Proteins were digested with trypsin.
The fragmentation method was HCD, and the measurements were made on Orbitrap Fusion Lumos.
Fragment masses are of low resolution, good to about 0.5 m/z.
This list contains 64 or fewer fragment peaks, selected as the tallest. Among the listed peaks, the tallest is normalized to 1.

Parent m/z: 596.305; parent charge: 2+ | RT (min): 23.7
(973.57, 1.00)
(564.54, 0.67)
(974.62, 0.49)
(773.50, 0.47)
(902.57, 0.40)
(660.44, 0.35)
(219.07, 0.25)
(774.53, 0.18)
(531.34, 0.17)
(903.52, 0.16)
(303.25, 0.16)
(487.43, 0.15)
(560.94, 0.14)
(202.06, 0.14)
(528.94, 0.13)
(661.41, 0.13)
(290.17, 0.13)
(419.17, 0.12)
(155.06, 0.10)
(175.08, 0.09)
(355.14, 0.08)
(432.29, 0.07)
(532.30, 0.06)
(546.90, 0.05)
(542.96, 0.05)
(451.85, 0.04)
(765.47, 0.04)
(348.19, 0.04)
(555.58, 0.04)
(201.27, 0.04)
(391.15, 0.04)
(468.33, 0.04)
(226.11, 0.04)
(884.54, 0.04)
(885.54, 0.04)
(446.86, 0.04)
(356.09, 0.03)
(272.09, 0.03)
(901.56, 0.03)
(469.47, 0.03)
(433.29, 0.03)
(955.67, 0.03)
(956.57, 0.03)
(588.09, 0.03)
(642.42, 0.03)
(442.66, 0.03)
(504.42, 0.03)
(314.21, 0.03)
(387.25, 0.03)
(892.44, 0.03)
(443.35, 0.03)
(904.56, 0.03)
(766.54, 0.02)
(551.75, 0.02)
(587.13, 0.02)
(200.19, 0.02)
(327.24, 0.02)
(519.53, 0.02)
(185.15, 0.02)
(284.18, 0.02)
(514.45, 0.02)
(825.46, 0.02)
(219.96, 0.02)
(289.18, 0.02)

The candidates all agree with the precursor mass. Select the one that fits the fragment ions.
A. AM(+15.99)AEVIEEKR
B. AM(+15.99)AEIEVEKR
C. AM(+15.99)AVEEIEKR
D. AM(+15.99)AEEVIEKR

Candidate B: AM(+15.99)AEIEVEKR. Match counts for b and y ions: 13 for A, 15 for B, 10 for C and 13 for D.

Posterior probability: 99%
Assigned peaks: 175.08 y1 | 202.06 b2-NH3 | 219.07 b2 | 272.09 b3-H2O | 290.17 b3 | 303.25 y2 | 387.25 y6 2+ | 391.15 a4 | 419.17 b4 | 432.29 y3 | 451.85 y7 2+ | 487.43 y8 2+ | 531.34 y4 | 532.30 b5 | 560.94 y9 2+ | 642.42 y5-H2O | 660.44 y5 | 773.50 y6 | 774.53 y6 M+1 | 884.54 y7-H2O | 902.57 y7 | 903.52 y7 M+1 | 973.57 y8 | 974.62 y8 M+1